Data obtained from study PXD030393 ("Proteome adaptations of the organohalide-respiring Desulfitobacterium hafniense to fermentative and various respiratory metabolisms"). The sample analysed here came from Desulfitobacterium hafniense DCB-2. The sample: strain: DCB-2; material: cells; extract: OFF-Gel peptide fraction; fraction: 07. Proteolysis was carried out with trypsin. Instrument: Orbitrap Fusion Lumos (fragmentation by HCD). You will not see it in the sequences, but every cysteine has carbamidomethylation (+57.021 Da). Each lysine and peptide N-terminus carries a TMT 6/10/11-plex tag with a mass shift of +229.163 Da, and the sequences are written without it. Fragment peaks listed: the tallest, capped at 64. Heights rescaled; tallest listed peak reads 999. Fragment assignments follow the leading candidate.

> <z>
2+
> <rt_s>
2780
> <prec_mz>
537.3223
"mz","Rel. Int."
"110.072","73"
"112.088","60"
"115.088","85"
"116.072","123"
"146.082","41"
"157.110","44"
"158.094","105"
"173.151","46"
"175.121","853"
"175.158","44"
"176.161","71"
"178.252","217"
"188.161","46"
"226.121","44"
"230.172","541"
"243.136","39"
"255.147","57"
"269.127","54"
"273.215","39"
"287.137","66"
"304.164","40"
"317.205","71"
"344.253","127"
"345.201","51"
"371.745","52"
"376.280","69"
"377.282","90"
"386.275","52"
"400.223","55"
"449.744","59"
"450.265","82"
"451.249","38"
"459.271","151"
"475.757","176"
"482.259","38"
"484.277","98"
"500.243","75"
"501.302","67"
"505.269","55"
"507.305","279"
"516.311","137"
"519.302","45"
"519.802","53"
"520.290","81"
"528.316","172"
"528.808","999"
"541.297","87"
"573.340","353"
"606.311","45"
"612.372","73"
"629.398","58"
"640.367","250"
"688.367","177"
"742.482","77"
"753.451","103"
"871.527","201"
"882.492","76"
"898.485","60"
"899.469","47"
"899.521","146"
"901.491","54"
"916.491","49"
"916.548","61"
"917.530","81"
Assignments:
  175.121 y1
  304.164 y2
  573.340 y5
  688.367 y6
  386.275 b1
  501.302 b2
  899.521 b6
  450.265 b6++
  157.110 y1-H2O
  158.094 y1-NH3
  287.137 y2-NH3
  400.223 y3-NH3
  484.277 b2-NH3
  541.297 b3-NH3
  640.367 b4-NH3
  753.451 b5-NH3
  882.492 b6-NH3
  871.527 a6
  528.316 parent-H2O++
  528.808 parent-NH3++
  243.136 int LE
  112.088 imm R-NH3
  230.172 intact tag
Likeliest peptide: RDGVLER
ID confidence: almost certain, 98%
Precursor mass error: +10.1 ppm; Bonds covered: 4 of 6; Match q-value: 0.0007; Source protein: Large ribosomal subunit assembly factor BipA (bipA, B8FWE0); Location: 243-249; Species: Desulfitobacterium hafniense